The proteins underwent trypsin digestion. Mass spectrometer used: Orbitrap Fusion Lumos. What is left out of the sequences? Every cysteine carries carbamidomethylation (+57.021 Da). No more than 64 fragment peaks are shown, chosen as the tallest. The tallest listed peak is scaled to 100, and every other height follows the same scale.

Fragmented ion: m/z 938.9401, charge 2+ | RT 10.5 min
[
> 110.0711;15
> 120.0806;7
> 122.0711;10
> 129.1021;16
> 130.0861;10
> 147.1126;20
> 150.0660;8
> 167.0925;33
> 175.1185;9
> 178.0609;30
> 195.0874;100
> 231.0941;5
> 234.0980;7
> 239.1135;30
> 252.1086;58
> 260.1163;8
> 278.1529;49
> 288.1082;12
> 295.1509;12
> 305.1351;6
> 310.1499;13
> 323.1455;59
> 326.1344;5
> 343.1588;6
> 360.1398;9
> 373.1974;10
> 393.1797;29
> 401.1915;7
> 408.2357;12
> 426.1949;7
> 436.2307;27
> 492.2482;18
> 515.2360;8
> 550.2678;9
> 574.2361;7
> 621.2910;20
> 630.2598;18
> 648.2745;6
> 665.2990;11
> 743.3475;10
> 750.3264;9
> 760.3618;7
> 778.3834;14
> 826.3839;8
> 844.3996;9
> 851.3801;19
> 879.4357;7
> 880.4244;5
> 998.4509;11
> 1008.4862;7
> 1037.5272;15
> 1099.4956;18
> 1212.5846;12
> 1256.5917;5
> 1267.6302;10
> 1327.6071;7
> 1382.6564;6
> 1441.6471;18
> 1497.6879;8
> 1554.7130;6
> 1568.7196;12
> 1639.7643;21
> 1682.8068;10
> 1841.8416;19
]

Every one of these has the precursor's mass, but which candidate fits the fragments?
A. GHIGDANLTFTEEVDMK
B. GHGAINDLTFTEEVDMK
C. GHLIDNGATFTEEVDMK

B fits best. Series b and y, matched ions: 16 for A, 22 for B and 14 for C.

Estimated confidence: firm
Peak labels: imm(H) 110.0711 | imm(F) 120.0806 | y1-H2O+ 129.1021 | y1-NH3+ 130.0861 | y1+ 147.1126 | a2+ 167.0925 | b2+ 195.0874 | b3-H2O+ 234.0980 | b3+ 252.1086 | y2+ 278.1529 | a4+ 295.1509 | b4-H2O+ 305.1351 | b4+ 323.1455 | internal-IND 343.1588 | internal-TEE 360.1398 | y3+ 393.1797 | a5+ 408.2357 | b5+ 436.2307 | y4+ 492.2482 | b6+ 550.2678 | y5+ 621.2910 | b7-NH3+ 648.2745 | b7+ 665.2990 | y6+ 750.3264 | b8+ 778.3834 | y7+ 851.3801 | b9+ 879.4357 | y8+ 998.4509 | b10-H2O+ 1008.4862 | y9+ 1099.4956 | y10+ 1212.5846 | b12+ 1256.5917 | y11+ 1327.6071 | y12+ 1441.6471 | y15+ 1682.8068